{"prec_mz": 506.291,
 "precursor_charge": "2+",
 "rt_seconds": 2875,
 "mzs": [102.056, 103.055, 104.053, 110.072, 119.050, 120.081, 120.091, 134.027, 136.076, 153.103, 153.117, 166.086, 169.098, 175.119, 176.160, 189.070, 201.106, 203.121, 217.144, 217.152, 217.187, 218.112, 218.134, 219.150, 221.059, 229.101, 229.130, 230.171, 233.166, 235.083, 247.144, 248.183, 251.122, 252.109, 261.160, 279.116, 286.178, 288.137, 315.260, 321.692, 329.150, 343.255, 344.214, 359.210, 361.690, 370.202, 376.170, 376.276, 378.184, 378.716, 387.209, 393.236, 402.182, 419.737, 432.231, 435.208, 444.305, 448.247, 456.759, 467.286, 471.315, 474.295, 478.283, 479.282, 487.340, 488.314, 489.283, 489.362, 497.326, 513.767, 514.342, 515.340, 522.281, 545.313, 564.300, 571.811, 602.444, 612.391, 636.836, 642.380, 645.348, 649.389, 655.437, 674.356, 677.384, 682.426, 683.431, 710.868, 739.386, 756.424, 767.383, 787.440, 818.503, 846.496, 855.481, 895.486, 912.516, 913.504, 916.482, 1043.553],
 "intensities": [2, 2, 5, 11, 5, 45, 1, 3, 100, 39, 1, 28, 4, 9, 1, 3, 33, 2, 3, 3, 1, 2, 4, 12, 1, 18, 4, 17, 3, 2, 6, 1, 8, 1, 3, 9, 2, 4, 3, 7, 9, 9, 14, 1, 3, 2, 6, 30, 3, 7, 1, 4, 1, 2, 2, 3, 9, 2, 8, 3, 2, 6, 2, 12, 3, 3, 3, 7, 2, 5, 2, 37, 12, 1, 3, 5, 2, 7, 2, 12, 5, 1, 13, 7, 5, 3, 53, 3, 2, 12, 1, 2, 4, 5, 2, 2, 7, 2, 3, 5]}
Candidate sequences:
  (tmt)-ITAPAYF [probable, 95%]
Modified residues: a TMT 6/10/11-plex tag on the N-terminus | Explained intensity: 43% | From protein: Acid ceramidase (Asah1, Q6P7S1) | Species: Rattus norvegicus | Peptide ends: one end was not made by the enzyme
Explained peaks:
166.09	y1
329.15	y2
343.26	b1
444.31	b2
515.34	b3
612.39	b4
683.43	b5
846.50	b6
497.33	b3-H2O
315.26	a1
487.34	a3
655.44	a5
818.50	a6
120.08	imm(F)
136.08	imm(Y)
230.17	tag ion

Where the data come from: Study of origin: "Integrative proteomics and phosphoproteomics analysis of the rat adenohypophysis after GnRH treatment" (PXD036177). Organism of origin: Rattus norvegicus. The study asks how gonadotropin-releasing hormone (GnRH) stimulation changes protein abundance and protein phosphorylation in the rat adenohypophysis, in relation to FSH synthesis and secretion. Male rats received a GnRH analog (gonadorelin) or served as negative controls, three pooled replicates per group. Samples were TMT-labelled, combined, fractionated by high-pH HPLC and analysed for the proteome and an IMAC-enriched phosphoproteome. Conditions of this sample: material: adenohypophysis; multiplexed conditions: negative control and GnRH (gonadorelin) treated. Enzyme used for proteolysis: trypsin. The instrument in this experiment was Q Exactive HF; ions were fragmented by HCD.